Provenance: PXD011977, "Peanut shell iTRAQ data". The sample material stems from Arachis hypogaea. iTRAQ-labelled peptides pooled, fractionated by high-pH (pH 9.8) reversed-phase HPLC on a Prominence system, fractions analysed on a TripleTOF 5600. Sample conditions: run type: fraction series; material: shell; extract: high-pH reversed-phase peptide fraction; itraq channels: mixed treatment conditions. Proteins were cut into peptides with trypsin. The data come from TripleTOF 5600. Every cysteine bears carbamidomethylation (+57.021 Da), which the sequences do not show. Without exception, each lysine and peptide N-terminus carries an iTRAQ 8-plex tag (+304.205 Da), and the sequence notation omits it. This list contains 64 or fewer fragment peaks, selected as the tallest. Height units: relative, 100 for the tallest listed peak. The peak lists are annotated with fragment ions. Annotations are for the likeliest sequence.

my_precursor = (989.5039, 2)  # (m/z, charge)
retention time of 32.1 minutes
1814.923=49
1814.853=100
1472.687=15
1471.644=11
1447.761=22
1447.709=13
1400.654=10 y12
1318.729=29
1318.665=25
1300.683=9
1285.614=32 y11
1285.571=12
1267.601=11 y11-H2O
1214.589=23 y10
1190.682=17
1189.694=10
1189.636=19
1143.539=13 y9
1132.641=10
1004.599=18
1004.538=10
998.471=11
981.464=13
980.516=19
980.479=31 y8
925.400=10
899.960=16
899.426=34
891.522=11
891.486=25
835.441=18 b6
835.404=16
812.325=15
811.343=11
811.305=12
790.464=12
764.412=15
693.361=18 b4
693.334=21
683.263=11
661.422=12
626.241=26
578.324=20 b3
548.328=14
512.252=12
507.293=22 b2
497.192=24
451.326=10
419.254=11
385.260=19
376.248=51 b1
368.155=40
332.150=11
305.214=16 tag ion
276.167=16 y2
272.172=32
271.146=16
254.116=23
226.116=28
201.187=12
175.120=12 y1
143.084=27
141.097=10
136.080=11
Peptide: AMADAAYPAYMLETR
Probability correct: 99%
Not ruled out: n/a
Monoisotopic mass: 1976.9643 Da; Backbone bonds with an ion: 9 of 14; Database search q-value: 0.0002; Measured neutral mass: 1976.993 Da